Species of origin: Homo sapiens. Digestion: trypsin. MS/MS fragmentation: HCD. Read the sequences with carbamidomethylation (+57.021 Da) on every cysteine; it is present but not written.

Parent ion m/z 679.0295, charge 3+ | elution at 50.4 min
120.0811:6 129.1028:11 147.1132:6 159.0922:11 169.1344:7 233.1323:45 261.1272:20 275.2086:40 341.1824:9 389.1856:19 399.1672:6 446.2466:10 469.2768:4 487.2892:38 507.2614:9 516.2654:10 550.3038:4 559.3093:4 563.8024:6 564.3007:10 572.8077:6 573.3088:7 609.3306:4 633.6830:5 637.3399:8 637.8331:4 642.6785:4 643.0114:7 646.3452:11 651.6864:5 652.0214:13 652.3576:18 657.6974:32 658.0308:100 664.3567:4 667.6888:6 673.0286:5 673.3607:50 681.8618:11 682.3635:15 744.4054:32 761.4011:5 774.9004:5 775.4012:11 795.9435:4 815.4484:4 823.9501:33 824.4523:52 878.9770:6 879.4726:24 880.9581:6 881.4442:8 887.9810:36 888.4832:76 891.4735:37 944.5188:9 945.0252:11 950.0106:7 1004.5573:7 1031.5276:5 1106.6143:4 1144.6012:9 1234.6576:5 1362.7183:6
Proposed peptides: {"M(+15.99)LQGNLKETLFAWPDKK": 0.99}
PTMs: oxidation on M1
Calculated monoisotopic mass: 2034.0608 Da
Explained intensity: 69%
Bond coverage: 11 of 16
Order not shown by the fragments: G4-K7, E8-T9, P14-D15
Peak labels: immonium F (120.08); y(1)-H2O (129.10); y(1) (147.11); immonium W (159.09); a(2) (233.13); b(2) (261.13); y(2) (275.21); int PDK (341.18); b(3) (389.19); int WPD (399.17); y(7)(2+) (446.25); y(4)-H2O (469.28); y(4) (487.29); b(9)-H2O(2+) (507.26); b(9)(2+) (516.27); b(10)-H2O(2+) (563.80); b(10)-NH3(2+) (564.30); b(10)(2+) (572.81); b(10)(2+)+i (573.31); b(11)-H2O(2+) (637.34); b(11)-NH3(2+) (637.83); b(11)(2+) (646.35); precursor-CH4SO(3+) (657.70); precursor-H2O(3+) (673.03); y(5) (673.36); b(12)(2+) (681.86); b(12)(2+)+i (682.36); y(6) (744.41); b(13)(2+) (774.90); y(14)-NH3(2+) (815.45); y(14)(2+) (823.95); y(14)(2+)+i (824.45); y(15)-H2O(2+) (878.98); y(15)-NH3(2+) (879.47); y(15)(2+) (887.98); y(7) (891.47); y(16)(2+) (944.52); y(16)(2+)+i (945.03); y(8) (1004.56); b(9) (1031.53); b(10) (1144.60); y(10) (1234.66); b(12) (1362.72)